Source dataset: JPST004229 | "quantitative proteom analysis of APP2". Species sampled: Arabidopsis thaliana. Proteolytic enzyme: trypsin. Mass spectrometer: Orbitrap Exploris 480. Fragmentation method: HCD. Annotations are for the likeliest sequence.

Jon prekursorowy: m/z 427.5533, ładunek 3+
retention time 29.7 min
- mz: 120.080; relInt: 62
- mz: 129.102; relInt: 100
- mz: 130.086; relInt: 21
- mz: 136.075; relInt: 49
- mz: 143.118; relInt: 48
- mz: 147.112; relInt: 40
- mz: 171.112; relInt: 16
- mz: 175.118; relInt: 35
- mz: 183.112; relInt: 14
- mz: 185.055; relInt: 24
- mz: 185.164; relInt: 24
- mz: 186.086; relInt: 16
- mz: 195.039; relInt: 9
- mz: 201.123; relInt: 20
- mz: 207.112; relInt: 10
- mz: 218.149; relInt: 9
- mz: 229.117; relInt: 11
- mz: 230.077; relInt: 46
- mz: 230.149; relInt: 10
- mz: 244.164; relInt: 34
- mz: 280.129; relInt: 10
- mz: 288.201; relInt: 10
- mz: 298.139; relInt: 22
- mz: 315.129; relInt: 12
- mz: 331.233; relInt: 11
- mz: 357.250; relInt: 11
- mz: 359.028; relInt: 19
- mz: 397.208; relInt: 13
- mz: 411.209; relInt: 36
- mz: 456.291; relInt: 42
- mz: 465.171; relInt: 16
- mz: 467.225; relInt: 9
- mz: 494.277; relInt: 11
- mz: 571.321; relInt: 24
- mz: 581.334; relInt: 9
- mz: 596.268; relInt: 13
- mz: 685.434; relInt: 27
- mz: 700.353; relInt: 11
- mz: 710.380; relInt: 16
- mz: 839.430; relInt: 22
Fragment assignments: [(129.102, "y(1)-H2O+"), (230.077, "b(2)+"), (147.112, "y(1)+"), (411.209, "y(7)-H2O++"), (244.164, "y(2)+"), (839.430, "y(7)+"), (130.086, "y(1)-NH3+"), (710.380, "y(6)+"), (357.250, "y(3)+"), (467.225, "int ESHL"), (581.334, "y(5)+")]
Call: DNIVEESHLPK
Confidence in the match: confident
Formula: C55H89N15O20
Calculated monoisotopic mass: 1279.6408 Da
Matched intensity: 37%
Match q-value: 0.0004
Precursor neutral mass: 1279.638 Da